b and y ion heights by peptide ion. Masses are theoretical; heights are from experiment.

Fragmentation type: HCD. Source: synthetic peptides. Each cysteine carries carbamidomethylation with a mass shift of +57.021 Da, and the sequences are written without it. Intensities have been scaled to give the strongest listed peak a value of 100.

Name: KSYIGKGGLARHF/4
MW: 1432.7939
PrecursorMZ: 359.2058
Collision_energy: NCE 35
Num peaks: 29
166.086 41 y1
215.127 1 y5^3
216.134 3 b2
230.127 1 y3^2
265.645 4 y4^2
295.840 1 y8^3
303.145 23 y2
314.847 4 y9^3
322.187 13 y5^2
350.698 16 y6^2
352.542 5 y10^3
379.209 80 y7^2
396.224 6 b8^2
406.896 4 y11^3
435.907 3 y12^3
443.256 29 y8^2
459.246 15 y3
471.767 78 y9^2
492.282 1 b4
528.309 46 y10^2
530.283 51 y4
549.303 4 b5
566.335 4 b11^2
609.841 5 y11^2
643.367 11 y5
700.389 19 y6
757.410 100 y7
885.505 2 y8
942.527 9 y9

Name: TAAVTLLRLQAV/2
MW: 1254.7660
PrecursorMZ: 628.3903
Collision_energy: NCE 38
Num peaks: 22
118.086 7 y1
173.092 100 b2
189.123 9 y2
244.129 99 b3
317.182 2 y3
343.198 7 b4
413.761 1 b8^2
430.266 1 y4
444.245 2 b5
557.329 1 b6
586.367 14 y5
670.413 1 b7
699.451 25 y6
812.535 21 y7
826.515 5 b8
913.583 66 y8
939.599 2 b9
1012.651 18 y9
1067.657 3 b10
1083.688 19 y10
1138.694 1 b11
1154.726 1 y11

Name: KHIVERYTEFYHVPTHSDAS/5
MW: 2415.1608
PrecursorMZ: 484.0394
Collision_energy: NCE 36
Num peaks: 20
106.050 100 y1
127.087 2 b3^3
133.584 1 b2^2
177.087 8 y2
203.124 2 b5^3
266.161 16 b2
357.656 6 y7^2
379.245 7 b3
386.208 3 b9^3
514.288 3 b8^2
516.205 10 y5
535.272 8 b12^3
578.809 24 b9^2
617.253 2 y6
634.328 2 b15^3
652.343 35 b10^2
714.305 24 y7
733.875 28 b11^2
802.404 5 b12^2
1303.679 3 b10

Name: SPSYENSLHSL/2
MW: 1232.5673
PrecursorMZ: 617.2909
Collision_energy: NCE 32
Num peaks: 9
110.071 74 immonium H
132.102 36 y1
185.092 100 b2
219.134 48 y2
272.124 25 b3
356.193 55 y3
556.309 15 y5
564.230 15 b5
1015.448 11 b9

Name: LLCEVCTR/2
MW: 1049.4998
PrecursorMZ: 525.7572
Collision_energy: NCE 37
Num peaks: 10
175.119 13 y1
227.175 8 b2
276.167 6 y2
387.206 3 b3
412.673 5 y6^2
436.197 18 y3
535.266 37 y4
664.308 38 y5
824.339 100 y6
937.423 14 y7

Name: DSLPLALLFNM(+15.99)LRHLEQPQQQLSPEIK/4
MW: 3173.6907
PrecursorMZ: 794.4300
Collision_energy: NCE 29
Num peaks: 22
147.113 10 y1
203.066 17 b2
260.197 11 y2
316.150 9 b3
471.766 6 y8^2
486.292 20 y4
573.324 24 y5
584.322 19 y10^2
584.327 19 b15^3
648.351 5 y11^2
686.408 23 y6
814.467 22 y7
883.811 11 y22^3
921.506 7 y23^3
942.525 16 y8
953.857 100 y24^3
972.508 5 b25^3
1004.538 9 b17^2
1070.584 8 y9
1117.094 9 b19^2
1167.637 8 y10
1176.610 6 y19^2

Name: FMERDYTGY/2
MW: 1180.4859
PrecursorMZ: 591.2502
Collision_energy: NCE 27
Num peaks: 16
182.081 95 y1
239.103 91 y2
279.116 9 b2
340.147 12 b5^2
340.150 12 y3
421.679 2 b6^2
472.203 4 b7^2
500.713 7 b8^2
564.260 6 b4
679.287 18 b5
774.342 13 y6
842.350 46 b6
903.384 87 y7
943.398 100 b7
1000.419 92 b8
1034.425 35 y8